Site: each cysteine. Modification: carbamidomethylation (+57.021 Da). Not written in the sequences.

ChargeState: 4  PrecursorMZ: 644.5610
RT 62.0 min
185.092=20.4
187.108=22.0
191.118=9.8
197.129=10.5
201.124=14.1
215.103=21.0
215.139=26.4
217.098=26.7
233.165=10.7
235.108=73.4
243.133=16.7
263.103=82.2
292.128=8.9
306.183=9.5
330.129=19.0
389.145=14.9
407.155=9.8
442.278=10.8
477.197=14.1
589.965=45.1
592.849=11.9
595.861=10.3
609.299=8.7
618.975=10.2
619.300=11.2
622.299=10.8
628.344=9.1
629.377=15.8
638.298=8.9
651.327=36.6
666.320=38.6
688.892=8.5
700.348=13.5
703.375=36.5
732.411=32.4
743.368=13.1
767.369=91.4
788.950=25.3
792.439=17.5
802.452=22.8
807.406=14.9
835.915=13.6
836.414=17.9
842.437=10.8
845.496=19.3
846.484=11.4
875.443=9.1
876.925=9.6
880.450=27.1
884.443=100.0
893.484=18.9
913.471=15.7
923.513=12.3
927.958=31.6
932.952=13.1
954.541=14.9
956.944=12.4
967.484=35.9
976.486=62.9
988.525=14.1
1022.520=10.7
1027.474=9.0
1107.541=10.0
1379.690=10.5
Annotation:
* 629.377 = y5
* 792.439 = y6 +Y
* 893.484 = y7 +T
* 1022.520 = y8 +E
* 1379.690 = y12
* 807.406 = y14^2 +PH
* 835.915 = y15^2 +G
* 884.443 = y16^2 +P
* 589.965 = y16^3
* 927.958 = y17^2 +S
* 618.975 = y17^3
* 976.486 = y18^2 +P
* 651.327 = y18^3
* 700.348 = y19^3 +F
* 1107.541 = y20^2 +D
* 263.103 = b2 +FD
* 477.197 = b4 +VD
* 875.443 = y16-18^2
* 967.484 = y18-18^2
* 235.108 = a2
* 185.092 = internal PS
* 187.108 = internal DV-28
* 215.103 = internal DV
* 330.129 = internal DVD
* 836.414 = y15^2 isotope
Ranking:
1. FDVDFPSPGPHGGDKETYNNIIR 99%
Modified residues: none
Calculated mass: 2574.2139 Da
Precursor error: +0.4 ppm
Cleavages seen: 13 of 22
Organism: Homo sapiens
Measured neutral mass: 2574.215 Da

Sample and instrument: Species: Homo sapiens. Recorded for this sample: material: lung tissue; clinical group: lung adenocarcinoma tumor; method: nanoLC-MS/MS, Q Exactive Plus, data-dependent, label-free. Precursor fragmentation: HCD.